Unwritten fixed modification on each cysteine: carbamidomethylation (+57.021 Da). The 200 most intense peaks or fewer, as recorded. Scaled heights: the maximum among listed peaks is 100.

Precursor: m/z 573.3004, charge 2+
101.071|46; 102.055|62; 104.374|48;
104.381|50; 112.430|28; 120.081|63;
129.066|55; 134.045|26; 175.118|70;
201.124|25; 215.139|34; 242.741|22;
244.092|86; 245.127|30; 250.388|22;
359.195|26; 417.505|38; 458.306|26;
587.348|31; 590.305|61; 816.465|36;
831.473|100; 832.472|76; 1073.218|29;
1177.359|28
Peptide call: GADAPFEVLAR (0.99)
Formula: C51H80N14O16 | Monoisotopic mass: 1144.5877 Da | Backbone bonds with an ion: 6 of 10 | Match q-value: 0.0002 | From protein: Methyladenine glycosylase (L490_3966, A0ABR4RAJ3) | Position in protein: 147-157 | Organism: Bordetella bronchiseptica | Observed mass: 1144.586 Da
Fragment assignments:
175.118,y1
458.306,y4
587.348,y5
831.473,y7
129.066,b2
244.092,b3
359.195,y6-NH3++
101.071,a2
245.127,PF internal
102.055,imm. E
120.081,imm. F
832.472,y7 iso1

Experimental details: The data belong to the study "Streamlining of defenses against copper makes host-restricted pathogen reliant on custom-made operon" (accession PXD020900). Sample: Bordetella bronchiseptica. The sample: material: cells; medium: Stainer-Scholte medium. Protein cleavage by trypsin. These spectra were measured on Q Exactive.